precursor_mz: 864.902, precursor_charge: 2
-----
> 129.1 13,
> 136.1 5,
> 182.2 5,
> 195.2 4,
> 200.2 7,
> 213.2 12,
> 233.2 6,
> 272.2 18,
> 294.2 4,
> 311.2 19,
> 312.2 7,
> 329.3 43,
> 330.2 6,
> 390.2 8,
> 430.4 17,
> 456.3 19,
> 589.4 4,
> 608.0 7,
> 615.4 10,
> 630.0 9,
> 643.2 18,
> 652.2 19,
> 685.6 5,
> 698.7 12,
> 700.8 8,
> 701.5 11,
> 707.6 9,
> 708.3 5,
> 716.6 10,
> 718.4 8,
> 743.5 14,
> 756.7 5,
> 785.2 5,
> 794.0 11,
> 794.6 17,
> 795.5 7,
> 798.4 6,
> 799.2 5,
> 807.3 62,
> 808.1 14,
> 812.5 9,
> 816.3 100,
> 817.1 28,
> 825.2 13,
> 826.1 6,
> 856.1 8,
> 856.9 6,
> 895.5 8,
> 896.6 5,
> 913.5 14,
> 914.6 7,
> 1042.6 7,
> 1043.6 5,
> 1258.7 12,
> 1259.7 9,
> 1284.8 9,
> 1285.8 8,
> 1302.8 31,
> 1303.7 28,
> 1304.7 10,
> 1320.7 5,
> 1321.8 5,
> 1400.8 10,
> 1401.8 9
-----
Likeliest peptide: KAEPYETS(+79.97)QGKGTPR
Reliability: 80%
Runners-up: KAEPYET(+79.97)SQGKGTPR (20%)
Too few site-determining ions to place the modification firmly.
Species: Homo sapiens; Measured neutral mass: 1727.789 Da
Peaks accounted for (best match):
* 272.2 = y2
* 430.4 = y4
* 615.4 = y6
* 743.5 = y7
* 1400.8 = y12
* 200.2 = b2
* 329.3 = b3
* 589.4 = b5
* 718.4 = b6
* 812.5 = y8-H3PO4
* 913.5 = y9-H3PO4
* 1042.6 = y10-H3PO4
* 1302.8 = y12-H3PO4
* 716.6 = y13-H3PO4 2+
* 182.2 = b2-H2O
* 311.2 = b3-H2O
* 701.5 = b6-NH3
* 1258.7 = b12-H3PO4
* 630.0 = b12-H3PO4 2+
* 652.2 = y12-H3PO4 2+ or y11 2+
* 816.3 = precursor-H3PO4 2+
* 856.1 = precursor-H2O 2+
* 136.1 = immonium Y
* 914.6 = y9-H3PO4 isotope
* 1043.6 = y10-H3PO4 isotope
* 1259.7 = b12-H3PO4 isotope
* 1401.8 = y12 isotope

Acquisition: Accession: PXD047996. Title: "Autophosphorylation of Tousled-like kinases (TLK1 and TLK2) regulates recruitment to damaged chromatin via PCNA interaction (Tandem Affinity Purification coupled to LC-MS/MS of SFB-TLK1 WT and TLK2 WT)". The sample was prepared from Homo sapiens. Conditions of this sample: strain: HEK293T; material: cell lysate, soluble fraction; genotype: overexpression of SFB-tagged TLK2 wild type; treatment: bait SFB-TLK2; time: 24 hours after transfection; medium: DMEM with 10% fetal bovine serum; extract: tandem affinity purification (streptavidin, S-protein). Instrument = Orbitrap Fusion. Low-resolution MS/MS; allow 0.5 m/z on fragment masses.